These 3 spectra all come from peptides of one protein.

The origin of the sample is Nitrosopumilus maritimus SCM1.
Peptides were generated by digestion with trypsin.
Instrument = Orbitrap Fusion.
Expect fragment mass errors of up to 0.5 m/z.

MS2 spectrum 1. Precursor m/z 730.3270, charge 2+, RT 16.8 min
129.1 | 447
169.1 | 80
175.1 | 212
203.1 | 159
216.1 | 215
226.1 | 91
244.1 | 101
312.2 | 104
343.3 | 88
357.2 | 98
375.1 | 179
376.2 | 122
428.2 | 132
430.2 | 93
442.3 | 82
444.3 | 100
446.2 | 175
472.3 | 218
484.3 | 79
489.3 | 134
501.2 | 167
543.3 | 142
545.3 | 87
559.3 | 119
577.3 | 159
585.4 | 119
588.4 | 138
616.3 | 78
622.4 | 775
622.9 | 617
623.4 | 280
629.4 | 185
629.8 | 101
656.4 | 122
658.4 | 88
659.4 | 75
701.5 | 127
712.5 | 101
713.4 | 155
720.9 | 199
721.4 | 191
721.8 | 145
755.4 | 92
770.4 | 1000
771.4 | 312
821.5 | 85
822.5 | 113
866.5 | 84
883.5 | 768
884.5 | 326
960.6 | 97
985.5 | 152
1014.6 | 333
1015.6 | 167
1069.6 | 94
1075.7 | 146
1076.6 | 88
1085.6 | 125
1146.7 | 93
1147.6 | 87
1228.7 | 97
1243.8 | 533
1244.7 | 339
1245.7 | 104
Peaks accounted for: 175.1 a2 or y1, 203.1 b2, 312.2 y2, 357.2 b4-H2O, 375.1 b4, 428.2 b5-H2O, 442.3 y7²⁺, 446.2 b5, 472.3 y3, 543.3 y9²⁺, 559.3 b6-H2O, 577.3 b6, 585.4 y4, 629.4 y11²⁺, 713.4 y5, 721.4 precursor-H2O²⁺, 770.4 y6, 771.4 y6+i, 866.5 y7-NH3, 883.5 y7, 884.5 y7+i, 1014.6 y8, 1015.6 y8+i, 1085.6 y9
Interpretation: SDGDAMLGQIC[Carbamidomethyl]HR
How sure: 99%

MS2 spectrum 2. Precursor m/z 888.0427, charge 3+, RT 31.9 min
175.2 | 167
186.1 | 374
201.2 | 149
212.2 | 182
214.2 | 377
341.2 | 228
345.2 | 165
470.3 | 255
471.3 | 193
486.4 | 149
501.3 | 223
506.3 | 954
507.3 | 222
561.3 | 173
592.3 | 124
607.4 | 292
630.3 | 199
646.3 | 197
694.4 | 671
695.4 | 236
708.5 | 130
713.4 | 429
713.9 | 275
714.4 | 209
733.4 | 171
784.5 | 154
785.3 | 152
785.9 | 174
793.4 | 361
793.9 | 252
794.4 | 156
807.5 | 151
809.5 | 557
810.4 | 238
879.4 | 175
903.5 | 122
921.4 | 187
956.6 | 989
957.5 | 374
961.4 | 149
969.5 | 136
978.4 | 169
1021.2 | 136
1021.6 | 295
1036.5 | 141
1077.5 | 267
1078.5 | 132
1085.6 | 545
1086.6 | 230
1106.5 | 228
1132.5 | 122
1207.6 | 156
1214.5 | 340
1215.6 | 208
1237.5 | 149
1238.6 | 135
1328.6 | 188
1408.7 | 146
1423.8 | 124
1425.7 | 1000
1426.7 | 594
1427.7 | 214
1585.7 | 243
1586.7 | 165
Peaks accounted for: 175.2 y1, 186.1 a2, 214.2 b2, 345.2 b3, 506.3 y4, 507.3 y4+i, 592.3 b5, 607.4 y5, 694.4 y6, 695.4 y6+i, 713.4 y12²⁺, 784.5 y13-H2O²⁺, 793.4 y13²⁺, 809.5 y7, 810.4 y7+i, 921.4 b8, 956.6 y8, 957.5 y8+i, 961.4 b9-NH3, 978.4 b9, 1077.5 b10, 1078.5 b10+i, 1085.6 y9, 1086.6 y9+i, 1214.5 y10, 1215.6 y10+i, 1237.5 b11, 1238.6 b11+i, 1328.6 y11, 1408.7 y12-NH3, 1425.7 y12, 1426.7 y12+i, 1585.7 y13, 1586.7 y13+i
Interpretation: NVMC[Carbamidomethyl]SPMTGVC[Carbamidomethyl]PNEEFDSTPYAR
How sure: 99%

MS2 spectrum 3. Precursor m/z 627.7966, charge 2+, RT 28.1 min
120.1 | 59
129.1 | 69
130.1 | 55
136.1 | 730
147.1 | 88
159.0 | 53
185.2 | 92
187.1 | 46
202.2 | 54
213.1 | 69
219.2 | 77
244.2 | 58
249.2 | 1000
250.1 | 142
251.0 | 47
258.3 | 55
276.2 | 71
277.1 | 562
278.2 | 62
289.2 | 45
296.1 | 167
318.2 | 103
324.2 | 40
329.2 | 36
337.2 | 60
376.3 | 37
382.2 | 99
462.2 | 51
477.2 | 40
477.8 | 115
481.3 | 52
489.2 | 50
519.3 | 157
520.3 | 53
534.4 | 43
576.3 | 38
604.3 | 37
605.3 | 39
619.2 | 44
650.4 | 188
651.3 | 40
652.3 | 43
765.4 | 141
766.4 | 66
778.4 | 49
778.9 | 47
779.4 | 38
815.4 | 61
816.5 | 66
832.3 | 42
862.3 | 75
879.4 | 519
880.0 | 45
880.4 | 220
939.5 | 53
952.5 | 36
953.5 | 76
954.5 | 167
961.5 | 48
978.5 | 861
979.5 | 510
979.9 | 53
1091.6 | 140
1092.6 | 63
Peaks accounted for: 129.1 y1-H2O, 147.1 y1, 249.2 a2, 258.3 y2-H2O, 276.2 y2, 277.1 b2, 376.3 b3, 519.3 y4, 520.3 y4+i, 605.3 b5, 650.4 y5, 651.3 y5+i, 765.4 y6, 766.4 y6+i, 862.3 y7-NH3, 879.4 y7, 978.5 y8, 1091.6 y9, 1092.6 y9+i
Interpretation: YLVNDMGWEK
How sure: 99%

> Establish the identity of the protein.
Sulfite reductase (Ferredoxin) (Nmar_0679, A9A486).

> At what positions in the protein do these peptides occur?
NVMCSPMTGVCPNEEFDSTPYAR (138-160), YLVNDMGWEK (268-277), SDGDAMLGQICHR (501-513).

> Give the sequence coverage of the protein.
The coverage comes to 46 of 602 residues, or 8%.